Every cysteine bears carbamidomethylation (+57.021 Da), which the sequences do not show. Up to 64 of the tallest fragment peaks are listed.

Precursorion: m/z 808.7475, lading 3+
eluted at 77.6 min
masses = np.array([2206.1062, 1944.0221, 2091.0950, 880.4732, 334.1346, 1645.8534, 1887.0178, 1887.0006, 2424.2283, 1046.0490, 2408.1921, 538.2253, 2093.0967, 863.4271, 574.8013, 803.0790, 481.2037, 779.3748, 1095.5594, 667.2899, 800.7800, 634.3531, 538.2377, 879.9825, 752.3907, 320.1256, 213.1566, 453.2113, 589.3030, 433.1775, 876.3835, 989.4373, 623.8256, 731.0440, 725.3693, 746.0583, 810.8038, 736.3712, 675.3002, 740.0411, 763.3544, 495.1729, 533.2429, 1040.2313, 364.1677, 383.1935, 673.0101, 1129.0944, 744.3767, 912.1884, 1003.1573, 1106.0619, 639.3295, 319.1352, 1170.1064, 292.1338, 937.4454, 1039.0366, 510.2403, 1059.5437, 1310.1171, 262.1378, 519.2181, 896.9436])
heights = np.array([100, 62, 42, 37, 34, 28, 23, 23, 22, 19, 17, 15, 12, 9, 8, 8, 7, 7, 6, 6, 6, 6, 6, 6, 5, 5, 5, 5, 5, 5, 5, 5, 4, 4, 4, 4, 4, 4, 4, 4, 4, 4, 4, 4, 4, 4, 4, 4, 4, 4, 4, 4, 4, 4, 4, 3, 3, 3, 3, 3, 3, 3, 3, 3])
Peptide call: AFDFGQLNATLVGNINDMKIDK
Conf.: 0.90
Lower-ranked matches: -
PTMs: none
Theoretical neutral mass: 2423.2155 Da
Cleavages seen: 10 of 21
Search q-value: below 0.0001
From protein: Iron complex outermembrane recepter protein (SAMN05444388_105210, A0A1M5P2F0)
Protein positions: 776-797
Annotation: 2206.1062: y20 | 1944.0221: y18 | 2091.0950: y19 | 334.1346: b3 | 1645.8534: y15 | 1887.0006: y17 | 2424.2283: parent | 1046.0490: y19 2+ | 538.2253: b5 | 863.4271: y7 | 803.0790: parent-NH3 3+ | 481.2037: b4 | 779.3748: b7 | 634.3531: y5 | 879.9825: y16 2+ | 320.1256: internal DFG | 453.2113: a4 | 876.3835: b8-NH3 | 623.8256: y11 2+ | 262.1378: y2

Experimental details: Sample species: Flavobacterium johnsoniae. Conditions of this sample: medium: CYE medium. Enzymatic digestion was performed using trypsin. MS used: timsTOF Pro.